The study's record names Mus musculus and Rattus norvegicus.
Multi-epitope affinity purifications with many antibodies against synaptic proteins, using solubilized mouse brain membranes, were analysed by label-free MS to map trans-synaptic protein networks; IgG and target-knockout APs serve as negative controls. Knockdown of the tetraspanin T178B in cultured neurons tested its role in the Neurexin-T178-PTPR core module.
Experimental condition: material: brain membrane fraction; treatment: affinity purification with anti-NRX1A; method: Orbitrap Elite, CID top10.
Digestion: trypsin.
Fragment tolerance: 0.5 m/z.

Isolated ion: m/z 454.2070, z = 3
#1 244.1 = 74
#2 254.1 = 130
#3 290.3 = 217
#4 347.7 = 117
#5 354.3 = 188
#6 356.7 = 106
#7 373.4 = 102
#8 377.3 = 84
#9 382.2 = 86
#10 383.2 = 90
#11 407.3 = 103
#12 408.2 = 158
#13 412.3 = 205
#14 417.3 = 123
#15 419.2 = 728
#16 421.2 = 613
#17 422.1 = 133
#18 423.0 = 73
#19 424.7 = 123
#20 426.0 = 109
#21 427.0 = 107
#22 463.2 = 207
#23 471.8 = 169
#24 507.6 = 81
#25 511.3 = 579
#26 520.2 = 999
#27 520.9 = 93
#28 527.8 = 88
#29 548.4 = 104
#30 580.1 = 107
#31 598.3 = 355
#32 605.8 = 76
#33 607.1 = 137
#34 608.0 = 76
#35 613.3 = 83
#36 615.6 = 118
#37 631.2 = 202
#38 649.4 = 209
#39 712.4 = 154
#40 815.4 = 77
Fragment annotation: y2 +RD 290.3; y3 +E 419.2; y4 +T 520.2; y5 +E 649.4; y6++ +N 382.2; y7++ +S 426.0; b2 +RP 254.1; b3 +E 383.2; b5 +GA 511.3; b6 +S 598.3; b7 +N 712.4; b7++ 356.7; b8++ +E 421.2; b9++ +T 471.8; b7-H2O++ 347.7; b8-H2O++ or a4 412.3
Plausible peptides:
#1 RPEGASNETERD, 0.99
Modifications: none
Monoisotopic mass: 1359.6015 Da
Bond coverage: 8 of 11
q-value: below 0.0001
Taxon: Mus musculus
Measured neutral mass: 1359.599 Da
Order not fixed by the main ion series: R1-P2, G4-A5, R11-D12